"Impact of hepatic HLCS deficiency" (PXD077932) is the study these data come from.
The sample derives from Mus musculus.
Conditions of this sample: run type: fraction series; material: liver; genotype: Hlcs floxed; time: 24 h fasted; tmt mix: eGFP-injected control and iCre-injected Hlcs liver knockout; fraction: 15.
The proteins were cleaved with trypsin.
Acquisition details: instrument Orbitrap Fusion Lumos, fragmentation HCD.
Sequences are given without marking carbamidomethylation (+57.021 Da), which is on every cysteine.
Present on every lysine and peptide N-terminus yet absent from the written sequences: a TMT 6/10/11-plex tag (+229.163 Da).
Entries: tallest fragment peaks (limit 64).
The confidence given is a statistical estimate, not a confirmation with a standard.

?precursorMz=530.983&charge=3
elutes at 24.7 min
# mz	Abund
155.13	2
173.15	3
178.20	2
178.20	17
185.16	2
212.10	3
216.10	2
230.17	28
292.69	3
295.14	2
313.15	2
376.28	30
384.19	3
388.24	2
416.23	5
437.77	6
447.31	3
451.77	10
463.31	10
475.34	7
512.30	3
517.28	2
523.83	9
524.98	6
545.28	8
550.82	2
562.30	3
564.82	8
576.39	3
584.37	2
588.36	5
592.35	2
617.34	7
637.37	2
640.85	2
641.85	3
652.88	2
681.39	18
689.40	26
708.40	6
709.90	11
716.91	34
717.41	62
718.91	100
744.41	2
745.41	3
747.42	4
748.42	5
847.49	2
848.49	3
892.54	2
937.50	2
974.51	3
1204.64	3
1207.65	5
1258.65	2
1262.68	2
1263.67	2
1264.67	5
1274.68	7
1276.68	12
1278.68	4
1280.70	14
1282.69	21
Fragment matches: 230.17 = tag ion, 376.28 = y1, 388.24 = a2, 416.23 = b2, 451.77 = b4^2+, 463.31 = y2, 517.28 = a3, 523.83 = y5^2+, 524.98 = parent-H2O^3+, 545.28 = b3, 564.82 = b6^2+, 588.36 = y6^2+, 592.35 = y3, 652.88 = y7^2+, 689.40 = y4
Candidates, best first: {"GEEKPESK": "almost certain, 99%"}
Modified residues: only the fixed ones
Elemental formula: C61[13C]12H122N13[15N]3O22
Matched intensity: 27%
Cleavages seen: 7 of 7
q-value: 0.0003
Protein's organism: Mus musculus